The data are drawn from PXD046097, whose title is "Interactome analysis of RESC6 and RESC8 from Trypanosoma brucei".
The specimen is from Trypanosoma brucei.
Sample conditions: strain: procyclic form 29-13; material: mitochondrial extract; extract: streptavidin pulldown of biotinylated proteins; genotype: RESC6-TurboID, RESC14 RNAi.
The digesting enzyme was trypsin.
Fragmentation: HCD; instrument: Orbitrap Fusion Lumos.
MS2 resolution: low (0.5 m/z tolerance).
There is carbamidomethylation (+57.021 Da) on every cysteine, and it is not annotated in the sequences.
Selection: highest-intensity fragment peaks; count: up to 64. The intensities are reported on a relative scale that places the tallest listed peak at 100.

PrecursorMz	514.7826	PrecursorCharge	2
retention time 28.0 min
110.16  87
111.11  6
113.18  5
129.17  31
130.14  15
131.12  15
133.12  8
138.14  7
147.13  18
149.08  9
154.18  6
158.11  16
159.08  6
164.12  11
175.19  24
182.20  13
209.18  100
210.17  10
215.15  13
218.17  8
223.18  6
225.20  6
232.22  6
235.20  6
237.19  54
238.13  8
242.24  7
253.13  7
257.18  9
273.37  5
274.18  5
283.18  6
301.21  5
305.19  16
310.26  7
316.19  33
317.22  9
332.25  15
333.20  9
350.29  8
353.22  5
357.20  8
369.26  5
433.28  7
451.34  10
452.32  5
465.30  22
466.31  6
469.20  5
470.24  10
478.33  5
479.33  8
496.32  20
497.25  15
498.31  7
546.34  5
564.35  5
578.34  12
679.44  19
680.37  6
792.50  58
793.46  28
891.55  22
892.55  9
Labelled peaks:
m/z 147.13: y1
m/z 218.17: y2
m/z 305.19: y3
m/z 465.30: y4
m/z 578.34: y5
m/z 679.44: y6
m/z 792.50: y7
m/z 891.55: y8
m/z 237.19: b2
m/z 350.29: b3
m/z 451.34: b4
m/z 564.35: b5
m/z 129.17: y1-H2O
m/z 332.25: b3-H2O
m/z 433.28: b4-H2O
m/z 546.34: b5-H2O
m/z 209.18: a2
m/z 466.31: y4 isotope
m/z 680.37: y6 isotope
m/z 892.55: y8 isotope
Assignment: HVITLCSAK
Est. probability: 0.99
Not ruled out: -
Elemental formula: C44H77N13O13S
Calculated monoisotopic mass: 1027.5485 Da
Mass error: +2.1 ppm
Intensity explained: 46%
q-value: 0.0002
Taxon: Trypanosoma brucei